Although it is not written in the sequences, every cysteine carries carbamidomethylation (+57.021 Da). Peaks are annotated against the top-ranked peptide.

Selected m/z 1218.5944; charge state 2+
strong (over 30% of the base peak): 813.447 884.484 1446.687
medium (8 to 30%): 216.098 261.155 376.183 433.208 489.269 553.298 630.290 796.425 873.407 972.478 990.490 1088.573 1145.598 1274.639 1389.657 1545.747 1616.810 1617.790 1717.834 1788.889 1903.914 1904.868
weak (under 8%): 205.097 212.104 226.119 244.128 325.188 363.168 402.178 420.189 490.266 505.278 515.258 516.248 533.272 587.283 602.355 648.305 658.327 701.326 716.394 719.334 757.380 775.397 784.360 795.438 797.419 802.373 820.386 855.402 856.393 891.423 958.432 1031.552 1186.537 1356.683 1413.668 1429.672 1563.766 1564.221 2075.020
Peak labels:
- y2 +NK, 261.155
- y3 +D, 376.183
- y4 +L, 489.269
- y5 +I, 602.355
- y6 +N, 716.394
- y7 +P, 813.447
- y8 +A, 884.484
- y9 +F, 1031.552
- y10 +G, 1088.573
- y11 +G, 1145.598
- y12 +E, 1274.639
- y13 +D, 1389.657
- y14 +G, 1446.687
- y15 +V, 1545.747
- y16 +A, 1616.810
- y17 +T, 1717.834
- y18 +A, 1788.889
- y19 +D, 1903.914
- b2 +SQ, 216.098
- b3 +F, 363.168
- b4 +G, 420.189
- b5 +L, 533.272
- b6 +D, 648.305
- b7 +A, 719.334
- b8 +T, 820.386
- b9 +A, 891.423
- b10 +V, 990.490
- y2-NH3, 244.128
- y7-H2O, 795.438
- y7-NH3, 796.425
- y14-NH3, 1429.672
- b4-H2O, 402.178
- b5-H2O, 515.258
- b5-NH3, 516.248
- b6-H2O, 630.290
- b7-H2O, 701.326
- b8-H2O, 802.373
- b9-H2O, 873.407
- b10-H2O, 972.478
- a5, 505.278
- internal-FG, 205.097
- internal-PN, 212.104
- internal-PNI, 325.188
- internal-FGLD, 433.208
- internal-PNILD, 553.298
Rank 1: SQFGLDATAVGDEGGFAPNILDNK
Estimated confidence: 90%
Other contenders: none close
Chemical formula: C106H162N28O38
Precursor error: +5.6 ppm
Matched intensity: 87%
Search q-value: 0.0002
Measured neutral mass: 2435.174 Da
Residues the ladder does not order: S1-Q2, N23-K24

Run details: Salivary glands of four mature females per species dissected, sonicated in extraction buffer, centrifuged; reduced, alkylated, 2D Clean-Up Kit, in-solution trypsin digestion; nanoLC-ESI Q Exactive Plus, positive mode. Experimental condition: material: salivary glands (mature females); extract: soluble protein, trypsin digest. Protein digestion was performed with trypsin. Run on Q Exactive Plus.